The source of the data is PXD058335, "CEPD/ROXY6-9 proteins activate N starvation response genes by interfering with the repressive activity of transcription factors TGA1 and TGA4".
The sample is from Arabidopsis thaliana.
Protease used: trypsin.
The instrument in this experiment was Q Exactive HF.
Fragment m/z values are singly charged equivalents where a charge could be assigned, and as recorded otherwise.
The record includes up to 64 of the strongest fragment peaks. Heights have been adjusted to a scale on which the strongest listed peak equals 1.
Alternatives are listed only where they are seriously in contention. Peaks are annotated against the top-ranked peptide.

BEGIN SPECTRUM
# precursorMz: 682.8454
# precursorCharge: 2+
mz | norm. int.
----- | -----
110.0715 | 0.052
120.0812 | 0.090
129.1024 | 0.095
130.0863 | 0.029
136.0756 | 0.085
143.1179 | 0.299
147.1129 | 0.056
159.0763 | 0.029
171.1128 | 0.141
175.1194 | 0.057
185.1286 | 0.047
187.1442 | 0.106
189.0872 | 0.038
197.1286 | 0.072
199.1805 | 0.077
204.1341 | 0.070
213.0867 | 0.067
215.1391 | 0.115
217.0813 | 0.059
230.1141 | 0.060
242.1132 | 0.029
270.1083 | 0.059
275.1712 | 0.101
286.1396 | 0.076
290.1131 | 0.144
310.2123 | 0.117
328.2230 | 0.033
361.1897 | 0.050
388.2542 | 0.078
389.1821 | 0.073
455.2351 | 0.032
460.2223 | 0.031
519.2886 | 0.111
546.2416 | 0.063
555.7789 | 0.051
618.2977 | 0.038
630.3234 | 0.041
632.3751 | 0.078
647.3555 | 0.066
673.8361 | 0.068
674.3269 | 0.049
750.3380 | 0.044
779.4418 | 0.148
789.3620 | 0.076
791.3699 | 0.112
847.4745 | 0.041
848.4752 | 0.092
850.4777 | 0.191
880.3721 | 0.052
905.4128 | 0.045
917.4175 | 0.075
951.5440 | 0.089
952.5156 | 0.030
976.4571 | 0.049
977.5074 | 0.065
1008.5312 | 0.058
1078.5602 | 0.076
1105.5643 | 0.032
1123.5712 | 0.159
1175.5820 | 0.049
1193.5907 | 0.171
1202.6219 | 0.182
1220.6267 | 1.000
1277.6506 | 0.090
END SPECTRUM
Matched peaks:
175.12: y1
519.29: y5
632.38: y6
779.44: y7
850.48: y8
1123.57: y11
1220.63: y12
1277.65: y13
242.11: b3
1105.56: y11-H2O
1202.62: y12-H2O
630.32: y13-H2O²⁺
673.84: prec-H2O²⁺
674.33: prec-NH3²⁺
143.12: GI-CO internal
159.08: GT internal
171.11: GI internal
213.09: PN(deam) internal
230.11: GTA internal
270.11: GPN(deam) internal
120.08: imm F
Proposed sequence: SGPN(deam)GTAFISSGIR - 0.98
Calculated monoisotopic mass: 1363.6732 Da
Explained intensity: 50%
Precursor neutral mass: 1363.676 Da